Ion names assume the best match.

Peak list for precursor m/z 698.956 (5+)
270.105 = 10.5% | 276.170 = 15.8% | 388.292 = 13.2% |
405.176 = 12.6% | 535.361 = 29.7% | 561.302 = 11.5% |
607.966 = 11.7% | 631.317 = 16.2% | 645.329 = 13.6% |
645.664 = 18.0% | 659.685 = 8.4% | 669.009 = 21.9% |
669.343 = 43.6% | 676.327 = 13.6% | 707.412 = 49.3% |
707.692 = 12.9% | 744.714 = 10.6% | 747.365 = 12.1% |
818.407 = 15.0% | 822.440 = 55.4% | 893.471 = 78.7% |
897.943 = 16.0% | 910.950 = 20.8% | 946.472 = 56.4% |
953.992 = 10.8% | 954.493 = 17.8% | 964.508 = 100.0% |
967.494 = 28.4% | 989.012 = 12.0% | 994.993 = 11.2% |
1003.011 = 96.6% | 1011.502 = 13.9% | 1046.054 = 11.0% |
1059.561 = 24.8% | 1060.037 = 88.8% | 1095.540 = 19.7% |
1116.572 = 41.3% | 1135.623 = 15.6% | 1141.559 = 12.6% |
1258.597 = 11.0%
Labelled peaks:
y3: 388.292
y4: 535.361
y6: 707.412
y7: 822.440
y8: 893.471
y9: 964.508
y10: 1095.540
y11: 1258.597
b16^2: 967.494
b16^3: 645.329
b17^2: 1003.011
b17^3: 669.009
b18^2: 1059.561
b19^2: 1116.572
b19^3: 744.714
int(FK): 276.170
b16^3 isotope: 645.664
b17^3 isotope: 669.343
First choice: LPDGYEFKFPNRLNLEAINYMAADGDFKIK as its M+1 isotope
Match probability: 90%
Runners-up: nothing close
Intensity explained: 62%; Protein match: Galectin-1 (LGALS1, P09382); Organism: Homo sapiens; Precursor neutral mass: 3489.744 Da (M+1 peak); Residues whose order the peaks leave open: L1-E16, G25-D26, K28-K30

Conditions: organism=Homo sapiens. Digested with trypsin. These are HCD spectra.